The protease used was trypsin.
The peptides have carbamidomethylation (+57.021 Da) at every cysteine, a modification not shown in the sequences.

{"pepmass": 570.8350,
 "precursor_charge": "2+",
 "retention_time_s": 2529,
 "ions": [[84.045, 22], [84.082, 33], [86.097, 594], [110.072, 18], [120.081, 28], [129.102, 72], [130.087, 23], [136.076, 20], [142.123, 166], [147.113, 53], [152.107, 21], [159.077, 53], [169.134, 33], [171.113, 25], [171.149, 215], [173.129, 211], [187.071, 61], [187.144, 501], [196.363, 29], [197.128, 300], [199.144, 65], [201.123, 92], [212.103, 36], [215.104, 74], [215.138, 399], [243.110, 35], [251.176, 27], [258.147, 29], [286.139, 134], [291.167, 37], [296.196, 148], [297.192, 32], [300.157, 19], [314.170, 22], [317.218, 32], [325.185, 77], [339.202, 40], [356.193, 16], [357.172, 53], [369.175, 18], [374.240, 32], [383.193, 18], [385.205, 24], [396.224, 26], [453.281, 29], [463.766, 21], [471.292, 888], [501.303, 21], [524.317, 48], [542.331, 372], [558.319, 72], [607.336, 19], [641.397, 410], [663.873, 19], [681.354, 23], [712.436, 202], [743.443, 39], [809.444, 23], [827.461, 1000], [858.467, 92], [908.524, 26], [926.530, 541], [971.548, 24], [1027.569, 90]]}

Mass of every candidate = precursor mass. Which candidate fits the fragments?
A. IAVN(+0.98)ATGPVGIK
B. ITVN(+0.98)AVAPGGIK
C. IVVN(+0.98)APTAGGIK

B; ITVN(+0.98)AVAPGGIK.

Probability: 0.99
Peak labels:
m/z 147.113: y1
m/z 317.218: y3
m/z 374.240: y4
m/z 471.292: y5
m/z 542.331: y6
m/z 641.397: y7
m/z 712.436: y8
m/z 827.461: y9
m/z 926.530: y10
m/z 463.766: y10++
m/z 1027.569: y11
m/z 215.138: b2
m/z 129.102: y1-H2O
m/z 130.087: y1-NH3
m/z 197.128: b2-H2O
m/z 296.196: b3-H2O
m/z 187.144: a2
m/z 159.077: int(N(+0.98)A-CO)
m/z 171.113: int(AV)
m/z 173.129: int(TV-CO)
m/z 187.071: int(N(+0.98)A)
m/z 201.123: int(TV)
m/z 212.103: int(PGG)
m/z 215.104: int(VN(+0.98))
m/z 286.139: int(VN(+0.98)A)
m/z 325.185: int(VAPG)
m/z 339.202: int(AVAP)
m/z 385.205: int(VN(+0.98)AV)
m/z 84.082: imm. K-NH3
m/z 86.097: imm. L/I